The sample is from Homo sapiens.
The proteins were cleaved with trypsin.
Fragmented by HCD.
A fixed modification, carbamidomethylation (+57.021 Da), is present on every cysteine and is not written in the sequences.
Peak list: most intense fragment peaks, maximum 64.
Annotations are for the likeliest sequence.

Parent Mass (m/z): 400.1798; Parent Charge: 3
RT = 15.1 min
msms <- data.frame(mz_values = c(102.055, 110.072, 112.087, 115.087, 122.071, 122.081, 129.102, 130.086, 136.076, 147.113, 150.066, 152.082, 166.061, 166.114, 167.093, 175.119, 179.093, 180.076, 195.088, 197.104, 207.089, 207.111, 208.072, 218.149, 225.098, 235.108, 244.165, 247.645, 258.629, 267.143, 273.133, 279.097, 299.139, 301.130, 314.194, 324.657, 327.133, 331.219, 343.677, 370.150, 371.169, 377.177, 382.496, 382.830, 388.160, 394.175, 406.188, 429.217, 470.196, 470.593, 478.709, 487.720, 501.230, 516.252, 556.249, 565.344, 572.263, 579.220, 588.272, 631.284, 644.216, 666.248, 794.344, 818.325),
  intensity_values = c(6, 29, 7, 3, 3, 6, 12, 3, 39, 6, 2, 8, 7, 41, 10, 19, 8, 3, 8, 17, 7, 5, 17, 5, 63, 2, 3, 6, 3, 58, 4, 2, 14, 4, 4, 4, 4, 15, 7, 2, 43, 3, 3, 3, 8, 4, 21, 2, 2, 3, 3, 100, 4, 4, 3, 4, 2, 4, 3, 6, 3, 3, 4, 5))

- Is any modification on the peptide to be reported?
  No.

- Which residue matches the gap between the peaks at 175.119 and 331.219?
  The gap amounts to 156.100; the matching residue is arginine (R) at residue mass 156.101.

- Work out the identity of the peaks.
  [(175.119, "y1 +R"), (331.219, "y2 +R"), (166.114, "y2 2+"), (267.143, "y4 2+ +SD"), (324.657, "y5 2+ +D"), (406.188, "y6 2+ +Y"), (487.720, "y7 2+ +Y"), (556.249, "y8 2+ +H"), (371.169, "y8 3+"), (225.098, "b2 +SH"), (388.160, "b3 +Y"), (666.248, "b5 +YD"), (314.194, "y2-NH3"), (429.217, "y3-NH3"), (516.252, "y4-NH3"), (258.629, "y4-NH3 2+"), (631.284, "y5-NH3"), (794.344, "y6-NH3"), (207.089, "b2-H2O"), (370.150, "b3-H2O"), (197.104, "a2"), (394.175, "precursor-H2O 3+"), (273.133, "int. HY-CO"), (279.097, "int. YD"), (299.139, "int. YY-CO"), (301.130, "int. HY"), (327.133, "int. YY"), (579.220, "int. HYYD"), (110.072, "Imm-H"), (112.087, "Imm-R-NH3"), (136.076, "Imm-Y")]

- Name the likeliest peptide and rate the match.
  {"SHYYDSDRR": "99%"}